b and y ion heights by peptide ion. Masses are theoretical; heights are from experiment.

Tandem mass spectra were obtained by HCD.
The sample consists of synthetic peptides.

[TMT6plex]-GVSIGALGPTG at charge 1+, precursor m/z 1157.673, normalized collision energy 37
Mz 643.398 Int 100 = b5, Mz 714.435 Int 84 = b6, Mz 473.292 Int 71 = b3, Mz 386.260 Int 33 = b2, Mz 586.376 Int 28 = b4, Mz 827.519 Int 25 = b7, Mz 287.192 Int 21 = b1, Mz 884.540 Int 15 = b8, Mz 274.140 Int 9 = y3, Mz 331.161 Int 3 = y4,
Mz 177.087 Int 2 = y2

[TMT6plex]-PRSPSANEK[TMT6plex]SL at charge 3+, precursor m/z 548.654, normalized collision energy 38
Mz 576.392 Int 100 = y3, Mz 470.264 Int 80 = b7^2, Mz 534.785 Int 67 = b8^2, Mz 705.434 Int 62 = y4, Mz 819.477 Int 58 = y5, Mz 242.166 Int 56 = b2^2, Mz 285.682 Int 51 = b3^2, Mz 377.724 Int 42 = b5^2, Mz 219.134 Int 40 = y2, Mz 713.414 Int 40 = b9^2,
Mz 413.243 Int 36 = b6^2, Mz 1074.599 Int 24 = y8, Mz 825.478 Int 22 = b6, Mz 890.514 Int 22 = y6, Mz 1068.564 Int 20 = b8, Mz 132.102 Int 16 = y1, Mz 939.521 Int 16 = b7, Mz 754.441 Int 13 = b5, Mz 410.242 Int 9 = y5^2, Mz 483.324 Int 9 = b2,
Mz 537.803 Int 9 = y8^2, Mz 977.547 Int 9 = y7, Mz 1161.631 Int 9 = y9

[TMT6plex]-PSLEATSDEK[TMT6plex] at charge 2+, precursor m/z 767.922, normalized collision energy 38
Mz 505.318 Int 100 = y2, Mz 656.382 Int 59 = b4, Mz 376.276 Int 51 = y1, Mz 414.255 Int 38 = b2, Mz 1030.525 Int 36 = b8, Mz 879.462 Int 31 = y6, Mz 727.419 Int 29 = b5, Mz 527.339 Int 28 = b3, Mz 808.425 Int 25 = y5, Mz 707.377 Int 20 = y4,
Mz 1008.505 Int 18 = y7, Mz 828.466 Int 14 = b6, Mz 620.345 Int 12 = y3, Mz 1159.568 Int 10 = b9, Mz 1121.589 Int 7 = y8, Mz 1208.621 Int 6 = y9, Mz 915.498 Int 5 = b7, Mz 327.223 Int 1 = b1

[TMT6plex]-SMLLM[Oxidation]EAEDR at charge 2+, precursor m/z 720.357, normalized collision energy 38
Mz 175.119 Int 100 = y1, Mz 290.146 Int 57 = y2, Mz 561.327 Int 56 = b3, Mz 674.411 Int 48 = b4, Mz 448.243 Int 38 = b2, Mz 490.226 Int 31 = y4, Mz 317.202 Int 28 = b1, Mz 619.268 Int 9 = y5, Mz 419.188 Int 3 = y3, Mz 821.446 Int 3 = b5,
Mz 950.489 Int 3 = b6, Mz 1021.526 Int 1 = b7, Mz 1150.569 Int 1 = b8, Mz 1265.595 Int 1 = b9

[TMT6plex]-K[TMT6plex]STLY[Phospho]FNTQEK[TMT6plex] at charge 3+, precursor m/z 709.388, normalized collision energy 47
Mz 376.276 Int 100 = y1, Mz 388.258 Int 92 = b3^2, Mz 444.800 Int 72 = b4^2, Mz 505.318 Int 58 = y2, Mz 587.428 Int 26 = b1, Mz 337.734 Int 25 = b2^2, Mz 566.314 Int 25 = b5^2, Mz 633.377 Int 23 = y3, Mz 734.425 Int 20 = y4, Mz 294.218 Int 15 = b1^2,
Mz 775.508 Int 12 = b3, Mz 888.592 Int 11 = b4, Mz 848.468 Int 9 = y5, Mz 674.460 Int 6 = b2, Mz 995.536 Int 6 = y6, Mz 696.870 Int 4 = b7^2, Mz 639.849 Int 3 = b6^2, Mz 1131.622 Int 2 = b5

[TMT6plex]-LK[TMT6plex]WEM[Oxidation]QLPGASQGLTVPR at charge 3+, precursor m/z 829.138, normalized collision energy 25
Mz 702.410 Int 100 = b7^2, Mz 1082.595 Int 73 = y11, Mz 541.801 Int 24 = y11^2, Mz 645.868 Int 18 = b6^2, Mz 508.321 Int 8 = b4^2, Mz 272.172 Int 6 = y2, Mz 1403.812 Int 6 = b7, Mz 581.838 Int 5 = b5^2, Mz 779.447 Int 5 = b9^2, Mz 814.965 Int 5 = b10^2,
Mz 857.484 Int 5 = y8, Mz 858.481 Int 5 = b11^2, Mz 1195.679 Int 5 = y12, Mz 642.393 Int 3 = y6, Mz 750.936 Int 3 = b8^2, Mz 922.511 Int 3 = b12^2, Mz 985.543 Int 3 = y10, Mz 1058.087 Int 3 = b15^2, Mz 1072.080 Int 3 = y17^2, Mz 350.760 Int 2 = b2^2,
Mz 598.343 Int 2 = y12^2, Mz 770.452 Int 2 = y7, Mz 928.521 Int 2 = y9, Mz 951.021 Int 2 = b13^2, Mz 1470.773 Int 2 = y14

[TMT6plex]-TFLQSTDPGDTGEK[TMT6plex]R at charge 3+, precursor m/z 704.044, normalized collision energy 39
Mz 544.799 Int 100 = y8^2, Mz 410.248 Int 42 = y5^2, Mz 478.286 Int 19 = b2, Mz 1022.536 Int 17 = b7, Mz 591.370 Int 15 = b3, Mz 175.119 Int 12 = y1, Mz 331.218 Int 12 = b1, Mz 719.429 Int 9 = b4, Mz 266.692 Int 8 = y2^2, Mz 1088.590 Int 7 = y8,
Mz 819.489 Int 5 = y5, Mz 806.461 Int 4 = b5, Mz 467.761 Int 3 = y6^2, Mz 359.724 Int 2 = y4^2, Mz 496.272 Int 2 = y7^2, Mz 532.377 Int 2 = y2, Mz 718.441 Int 2 = y4, Mz 907.509 Int 1 = b6, Mz 968.507 Int 1 = b14^2, Mz 991.537 Int 1 = y7

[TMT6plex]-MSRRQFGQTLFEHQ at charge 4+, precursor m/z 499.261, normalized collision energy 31
Mz 570.970 Int 100 = b12^3, Mz 147.076 Int 38 = y1, Mz 855.951 Int 35 = b12^2, Mz 616.656 Int 27 = b13^3, Mz 527.956 Int 21 = b11^3, Mz 478.933 Int 16 = b10^3, Mz 284.135 Int 11 = y2, Mz 791.430 Int 10 = b11^2, Mz 560.246 Int 9 = y4, Mz 717.896 Int 7 = b10^2,
Mz 441.238 Int 6 = b9^3, Mz 407.556 Int 4 = b8^3, Mz 546.800 Int 4 = b7^2, Mz 661.353 Int 4 = b9^2, Mz 364.869 Int 2 = b7^3, Mz 413.178 Int 2 = y3, Mz 673.330 Int 2 = y5, Mz 280.627 Int 1 = y4^2, Mz 380.726 Int 1 = b4^2, Mz 774.378 Int 1 = y6

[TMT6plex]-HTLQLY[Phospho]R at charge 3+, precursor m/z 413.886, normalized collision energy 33
Mz 367.229 Int 100 = b1, Mz 468.277 Int 92 = b2, Mz 531.233 Int 89 = y3, Mz 418.149 Int 56 = y2, Mz 234.642 Int 40 = b2^2, Mz 184.118 Int 27 = b1^2, Mz 659.291 Int 26 = y4, Mz 175.119 Int 25 = y1, Mz 581.361 Int 24 = b3, Mz 772.375 Int 11 = y5,
Mz 355.213 Int 9 = b4^2, Mz 266.120 Int 5 = y3^2, Mz 291.184 Int 5 = b3^2, Mz 709.419 Int 5 = b4, Mz 873.423 Int 2 = y6

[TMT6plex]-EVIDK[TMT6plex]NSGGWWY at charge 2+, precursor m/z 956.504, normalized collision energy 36
Mz 686.392 Int 100 = b4, Mz 679.888 Int 97 = b9^2, Mz 359.213 Int 68 = b1, Mz 772.927 Int 55 = b10^2, Mz 458.281 Int 50 = b2, Mz 1226.616 Int 32 = y8, Mz 1358.768 Int 28 = b9, Mz 571.365 Int 25 = b3, Mz 651.377 Int 22 = b8^2, Mz 1341.642 Int 19 = y9,
Mz 865.967 Int 17 = b11^2, Mz 1157.693 Int 14 = b6, Mz 579.350 Int 13 = b6^2, Mz 622.866 Int 13 = b7^2, Mz 1454.727 Int 12 = y10, Mz 1544.847 Int 9 = b10, Mz 1553.795 Int 9 = y11, Mz 1043.650 Int 7 = b5, Mz 1301.747 Int 7 = b8, Mz 368.160 Int 6 = y2